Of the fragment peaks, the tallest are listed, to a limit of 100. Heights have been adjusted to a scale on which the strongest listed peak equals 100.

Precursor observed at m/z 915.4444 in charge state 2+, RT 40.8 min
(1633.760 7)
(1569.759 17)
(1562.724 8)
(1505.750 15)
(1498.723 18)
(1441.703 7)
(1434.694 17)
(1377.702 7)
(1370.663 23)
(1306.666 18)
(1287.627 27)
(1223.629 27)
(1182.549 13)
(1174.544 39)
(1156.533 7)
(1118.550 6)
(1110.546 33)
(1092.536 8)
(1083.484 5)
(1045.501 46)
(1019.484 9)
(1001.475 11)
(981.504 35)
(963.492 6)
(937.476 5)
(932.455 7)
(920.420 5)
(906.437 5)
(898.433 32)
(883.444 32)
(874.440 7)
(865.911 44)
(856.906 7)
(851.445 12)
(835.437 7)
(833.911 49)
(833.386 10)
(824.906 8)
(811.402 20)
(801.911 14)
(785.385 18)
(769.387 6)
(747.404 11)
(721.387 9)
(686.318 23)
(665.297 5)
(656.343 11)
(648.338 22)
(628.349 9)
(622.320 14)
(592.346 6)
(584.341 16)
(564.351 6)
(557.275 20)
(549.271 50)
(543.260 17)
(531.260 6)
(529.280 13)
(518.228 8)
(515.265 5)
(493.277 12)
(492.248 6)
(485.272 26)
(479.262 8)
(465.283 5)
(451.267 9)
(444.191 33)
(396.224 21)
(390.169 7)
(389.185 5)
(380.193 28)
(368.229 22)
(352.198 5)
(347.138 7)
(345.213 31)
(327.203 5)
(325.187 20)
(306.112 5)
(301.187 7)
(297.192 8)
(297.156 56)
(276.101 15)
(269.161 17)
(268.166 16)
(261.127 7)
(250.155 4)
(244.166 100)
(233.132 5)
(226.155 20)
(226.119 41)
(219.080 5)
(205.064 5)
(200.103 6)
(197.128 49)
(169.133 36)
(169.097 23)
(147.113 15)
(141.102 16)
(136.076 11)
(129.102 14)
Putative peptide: VPAGAM[+15.9949]LEFSYVGM[+15.9949]TPK
Certainty: confident, 99%
Chemical formula: C82H128N18O25S2 | Precursor error: +0.2 ppm | Explained intensity: 82% | Bonds covered: 16 of 16 | Neutral mass: 1828.874 Da
Annotation: y1-H2O at 129.102; immonium Y at 136.076; int PA-CO at 141.102; y1 at 147.113; int PA at 169.097; a2 at 169.133; b2 at 197.128; int AGA at 200.103; int GM[+15.9949] at 205.064; int AM[+15.9949] at 219.080; int PAG at 226.119; y2-H2O at 226.155; int M[+15.9949]L-CO at 233.132; y2 at 244.166; b3-H2O at 250.155; int M[+15.9949]L at 261.127; b3 at 268.166; int GAM[+15.9949] at 276.101; int PAGA at 297.156; a4 at 297.192; int GM[+15.9949]T at 306.112; b4 at 325.187; y3-H2O at 327.203; y3 at 345.213; int AGAM[+15.9949] at 347.138; a5 at 368.229; int GAM[+15.9949]L at 389.185; int M[+15.9949]LE at 390.169; b5 at 396.224; int PAGAM[+15.9949] at 444.191; b6-CH4SO at 479.262; y5-CH4SO at 485.272; y4 at 492.248; a6 at 515.265; y5-H2O at 531.260; b6 at 543.260; y5 at 549.271; int PAGAM[+15.9949]L at 557.275; y6-CH4SO at 584.341; b7-CH4SO at 592.346; a7 at 628.349; y6 at 648.338; b7 at 656.343; b8-CH4SO at 721.387; y7-CH4SO at 747.404; b8 at 785.385; y7 at 811.402; y16-CH4SO^2+ at 833.911; y16-H2O^2+ at 856.906; y16^2+ at 865.911; precursor-CH4SO^2+ at 883.444; y8 at 898.433; precursor-H2O^2+ at 906.437; b9 at 932.455; y9-CH4SO at 981.504; b10-H2O at 1001.475; b10 at 1019.484; y9 at 1045.501; y10-CH4SO at 1110.546; b11-CH4SO at 1118.550; y10-H2O at 1156.533; y10 at 1174.544; b11 at 1182.549; y11-CH4SO at 1223.629; y11 at 1287.627; y12-CH4SO at 1370.663; y13-CH4SO at 1441.703; y14-CH4SO at 1498.723; y14 at 1562.724; y15-CH4SO at 1569.759; y15 at 1633.760

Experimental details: Biological source: Prevotella intermedia ATCC 25611 = DSM 20706. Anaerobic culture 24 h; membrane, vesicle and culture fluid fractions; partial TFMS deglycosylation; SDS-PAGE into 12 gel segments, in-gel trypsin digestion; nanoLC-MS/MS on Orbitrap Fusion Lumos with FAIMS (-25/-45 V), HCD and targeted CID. Conditions of this sample: strain: ATCC 25611; medium: brain-heart infusion and tryptic soy broth with hemin, vitamin K and cysteine; time: 24 h growth. Digestion enzyme: trypsin. The instrument in this experiment was Orbitrap Fusion Lumos.